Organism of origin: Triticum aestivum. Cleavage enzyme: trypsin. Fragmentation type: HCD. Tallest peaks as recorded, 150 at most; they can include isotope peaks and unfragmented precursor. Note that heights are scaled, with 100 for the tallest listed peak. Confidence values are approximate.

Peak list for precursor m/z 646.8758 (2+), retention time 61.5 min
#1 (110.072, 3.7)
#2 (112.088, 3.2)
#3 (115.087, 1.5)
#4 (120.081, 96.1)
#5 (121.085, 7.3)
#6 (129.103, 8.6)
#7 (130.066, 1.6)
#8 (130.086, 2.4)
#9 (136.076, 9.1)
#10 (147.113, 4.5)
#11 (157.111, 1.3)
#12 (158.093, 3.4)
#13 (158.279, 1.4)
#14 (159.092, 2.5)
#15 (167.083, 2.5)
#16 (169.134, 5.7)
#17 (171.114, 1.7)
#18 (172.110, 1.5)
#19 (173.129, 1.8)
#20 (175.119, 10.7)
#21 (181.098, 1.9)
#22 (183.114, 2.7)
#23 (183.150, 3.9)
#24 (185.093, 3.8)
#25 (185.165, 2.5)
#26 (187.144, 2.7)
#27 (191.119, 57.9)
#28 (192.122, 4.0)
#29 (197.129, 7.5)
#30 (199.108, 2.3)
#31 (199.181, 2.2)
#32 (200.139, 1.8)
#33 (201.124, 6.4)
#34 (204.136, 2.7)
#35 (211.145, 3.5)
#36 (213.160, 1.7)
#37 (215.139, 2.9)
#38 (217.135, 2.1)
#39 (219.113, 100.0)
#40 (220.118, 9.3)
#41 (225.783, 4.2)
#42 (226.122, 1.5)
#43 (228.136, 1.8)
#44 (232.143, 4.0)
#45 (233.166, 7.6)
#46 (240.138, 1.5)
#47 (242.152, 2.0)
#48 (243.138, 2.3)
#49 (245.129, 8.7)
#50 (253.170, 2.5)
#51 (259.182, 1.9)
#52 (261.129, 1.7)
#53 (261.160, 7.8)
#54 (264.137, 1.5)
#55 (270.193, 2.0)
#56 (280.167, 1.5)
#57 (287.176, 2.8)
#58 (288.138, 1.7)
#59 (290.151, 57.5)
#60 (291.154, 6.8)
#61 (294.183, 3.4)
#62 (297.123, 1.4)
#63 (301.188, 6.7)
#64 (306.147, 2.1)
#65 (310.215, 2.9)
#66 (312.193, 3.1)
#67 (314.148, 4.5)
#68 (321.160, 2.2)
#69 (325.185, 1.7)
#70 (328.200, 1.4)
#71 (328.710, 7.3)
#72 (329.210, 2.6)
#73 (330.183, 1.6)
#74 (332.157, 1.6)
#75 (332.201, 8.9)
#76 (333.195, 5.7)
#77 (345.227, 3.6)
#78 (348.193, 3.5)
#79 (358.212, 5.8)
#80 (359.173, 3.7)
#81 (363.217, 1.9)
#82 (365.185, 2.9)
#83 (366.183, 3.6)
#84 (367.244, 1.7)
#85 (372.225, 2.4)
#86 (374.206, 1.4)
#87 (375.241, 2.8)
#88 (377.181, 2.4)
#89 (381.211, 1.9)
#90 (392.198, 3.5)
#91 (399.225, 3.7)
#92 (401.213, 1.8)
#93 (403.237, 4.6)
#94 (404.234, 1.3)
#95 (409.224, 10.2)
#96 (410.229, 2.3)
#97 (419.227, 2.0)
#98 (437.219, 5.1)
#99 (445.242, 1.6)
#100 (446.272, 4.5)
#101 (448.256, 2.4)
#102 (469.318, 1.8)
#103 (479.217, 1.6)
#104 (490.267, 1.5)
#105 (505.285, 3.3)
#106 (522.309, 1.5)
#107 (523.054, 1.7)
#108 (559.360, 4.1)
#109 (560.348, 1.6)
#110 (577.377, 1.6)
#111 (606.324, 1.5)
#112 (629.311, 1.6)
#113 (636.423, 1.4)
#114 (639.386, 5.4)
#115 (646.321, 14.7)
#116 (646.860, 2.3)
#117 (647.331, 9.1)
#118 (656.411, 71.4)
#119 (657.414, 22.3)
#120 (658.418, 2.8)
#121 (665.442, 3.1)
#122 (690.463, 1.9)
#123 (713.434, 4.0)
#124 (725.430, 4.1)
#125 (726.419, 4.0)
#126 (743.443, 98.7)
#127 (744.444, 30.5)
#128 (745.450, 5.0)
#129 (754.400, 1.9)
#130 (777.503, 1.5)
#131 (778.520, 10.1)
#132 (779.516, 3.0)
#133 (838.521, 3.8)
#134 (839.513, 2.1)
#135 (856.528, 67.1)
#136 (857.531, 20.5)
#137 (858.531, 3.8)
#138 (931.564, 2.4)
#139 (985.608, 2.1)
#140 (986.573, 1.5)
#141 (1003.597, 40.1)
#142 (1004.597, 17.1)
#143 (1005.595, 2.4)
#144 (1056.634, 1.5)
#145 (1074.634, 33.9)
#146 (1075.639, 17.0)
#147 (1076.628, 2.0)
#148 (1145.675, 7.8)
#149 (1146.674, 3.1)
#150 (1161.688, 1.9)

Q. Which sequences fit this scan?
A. FAAFLSPLTLGR
How sure: strong, 90%

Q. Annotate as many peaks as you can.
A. b2 = 219.113 | y7 = 743.443 | imm F = 120.081 | y6 = 656.411 | y8 = 856.528 | a2 = 191.119 | b3 = 290.151 | y9 = 1003.597 | y10 = 1074.634 | y7 isotope = 744.444 | y6 isotope = 657.414 | y8 isotope = 857.531 | y9 isotope = 1004.597 | y10 isotope = 1075.639 | y1 = 175.119 | a4 = 409.224 | b2 isotope = 220.118 | y11 = 1145.675 | internal FL = 261.160 | internal FL-CO = 233.166 | internal LT-H2O = 197.129 | y6++ = 328.710 | imm F isotope = 121.085 | b3 isotope = 291.154 | internal LS = 201.124 | y6-NH3 = 639.386 | b4 = 437.219 | y7 2nd isotope = 745.450 | internal AAFL = 403.237 | y4 = 446.272 | y5 = 559.360 | y7-H2O = 725.430 | y7-NH3 = 726.419 | y2 = 232.143 | a2 isotope = 192.122 | internal PL-CO = 183.150 | internal SP = 185.093 | y8 2nd isotope = 858.531 | y8-H2O = 838.521 | internal SPLT = 399.225 | y3 = 345.227 | internal PL = 211.145 | internal FLS = 348.193 | y1-NH3 = 158.093 | internal PLT-H2O = 294.183 | imm R-NH3 = 112.088 | internal PLT = 312.193 | y11 isotope = 1146.674 | internal LT = 215.139 | y6 2nd isotope = 658.418 | internal LS-H2O = 183.114 | internal LT-CO = 187.144 | y6++ isotope = 329.210 | internal SP-H2O = 167.083 | y7++ = 372.225 | y9 2nd isotope = 1005.595 | a4 isotope = 410.229 | internal AFLS = 419.227 | y7-H2O++ = 363.217 | internal LS-CO = 173.129 | internal LG = 171.114 | internal FLS-H2O = 330.183 | y9-NH3 = 986.573 | y3-NH3 = 328.200